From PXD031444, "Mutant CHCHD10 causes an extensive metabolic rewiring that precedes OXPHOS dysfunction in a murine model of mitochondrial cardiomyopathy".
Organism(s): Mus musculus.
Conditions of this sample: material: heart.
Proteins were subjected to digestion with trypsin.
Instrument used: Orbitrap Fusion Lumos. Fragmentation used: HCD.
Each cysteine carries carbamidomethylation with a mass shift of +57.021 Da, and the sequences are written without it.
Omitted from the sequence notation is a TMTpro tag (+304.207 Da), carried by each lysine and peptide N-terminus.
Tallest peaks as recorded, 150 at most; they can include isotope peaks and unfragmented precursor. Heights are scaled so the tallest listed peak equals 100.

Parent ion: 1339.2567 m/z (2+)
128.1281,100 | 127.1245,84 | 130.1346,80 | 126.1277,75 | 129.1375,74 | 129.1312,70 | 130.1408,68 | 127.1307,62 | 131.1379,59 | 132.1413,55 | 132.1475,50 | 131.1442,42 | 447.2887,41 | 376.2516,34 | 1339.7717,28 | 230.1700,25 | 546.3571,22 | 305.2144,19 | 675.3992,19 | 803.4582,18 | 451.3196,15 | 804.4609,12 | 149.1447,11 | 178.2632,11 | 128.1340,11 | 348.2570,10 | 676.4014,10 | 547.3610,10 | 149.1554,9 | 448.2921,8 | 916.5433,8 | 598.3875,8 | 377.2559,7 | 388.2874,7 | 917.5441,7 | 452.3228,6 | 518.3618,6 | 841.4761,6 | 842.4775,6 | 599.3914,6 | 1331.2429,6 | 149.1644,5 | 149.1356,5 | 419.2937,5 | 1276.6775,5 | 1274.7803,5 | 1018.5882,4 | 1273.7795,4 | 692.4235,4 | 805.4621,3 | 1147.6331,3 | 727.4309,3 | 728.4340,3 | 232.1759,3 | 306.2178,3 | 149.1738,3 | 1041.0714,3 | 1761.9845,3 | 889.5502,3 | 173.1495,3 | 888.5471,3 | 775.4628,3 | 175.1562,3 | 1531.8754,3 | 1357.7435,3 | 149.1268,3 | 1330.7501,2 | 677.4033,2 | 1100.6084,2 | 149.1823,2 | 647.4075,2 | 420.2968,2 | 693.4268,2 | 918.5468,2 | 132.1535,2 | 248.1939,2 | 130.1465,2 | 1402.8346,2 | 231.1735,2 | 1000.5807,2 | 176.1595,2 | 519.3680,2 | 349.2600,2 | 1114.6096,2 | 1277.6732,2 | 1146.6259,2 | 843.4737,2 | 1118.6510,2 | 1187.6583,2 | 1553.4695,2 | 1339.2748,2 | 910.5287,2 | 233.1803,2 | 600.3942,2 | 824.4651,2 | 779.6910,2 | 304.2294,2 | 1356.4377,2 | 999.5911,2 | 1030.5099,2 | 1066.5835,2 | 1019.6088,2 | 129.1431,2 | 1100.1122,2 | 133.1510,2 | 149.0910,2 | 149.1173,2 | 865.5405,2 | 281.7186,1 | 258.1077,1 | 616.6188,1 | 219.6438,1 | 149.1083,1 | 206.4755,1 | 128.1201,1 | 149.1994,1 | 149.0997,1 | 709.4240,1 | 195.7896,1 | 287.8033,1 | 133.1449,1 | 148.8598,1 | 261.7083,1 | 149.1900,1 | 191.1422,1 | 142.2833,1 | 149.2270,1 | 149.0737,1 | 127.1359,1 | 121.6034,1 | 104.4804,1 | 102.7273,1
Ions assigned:
126.1277 → reporter
127.1245 → reporter
127.1307 → reporter
127.1359 → reporter
128.1281 → reporter
128.1340 → reporter
129.1312 → reporter
129.1375 → reporter
129.1431 → reporter
130.1346 → reporter
130.1408 → reporter
130.1465 → reporter
131.1379 → reporter
131.1442 → reporter
132.1413 → reporter
132.1475 → reporter
132.1535 → reporter
133.1449 → reporter
133.1510 → reporter
258.1077 → internal EQ
305.2144 → cleaved tag
306.2178 → cleaved tag isotope
348.2570 → a1
349.2600 → a1 isotope
376.2516 → b1
377.2559 → b1 isotope
419.2937 → a2
420.2968 → a2 isotope
447.2887 → b2
448.2921 → b2 isotope
451.3196 → y1
452.3228 → y1 isotope
518.3618 → a3
519.3680 → a3 isotope
546.3571 → b3
547.3610 → b3 isotope
598.3875 → y2
599.3914 → y2 isotope
600.3942 → y2 2nd isotope
647.4075 → a4
675.3992 → b4
676.4014 → b4 isotope
677.4033 → b4 2nd isotope
709.4240 → y3-H2O
727.4309 → y3
728.4340 → y3 isotope
775.4628 → a5
803.4582 → b5
804.4609 → b5 isotope
805.4621 → b5 2nd isotope
841.4761 → y4
842.4775 → y4 isotope
843.4737 → y4 2nd isotope
888.5471 → a6
889.5502 → a6 isotope
916.5433 → b6
917.5441 → b6 isotope
918.5468 → b6 2nd isotope
1146.6259 → b8
1273.7795 → y5
1274.7803 → y5 isotope
Best match: AAVEQLTEEQ[Deamidated]KNEFK
Posterior probability: 55%
Next best: AAVEQLTEEQKNEFK via the M+1 peak 30%
Either deamidation, or the instrument picked a heavier isotope.
Protein match: Troponin C, slow skeletal and cardiac muscles (Tnnc1, P19123); Protein's organism: Mus musculus; Observed mass: 2676.499 Da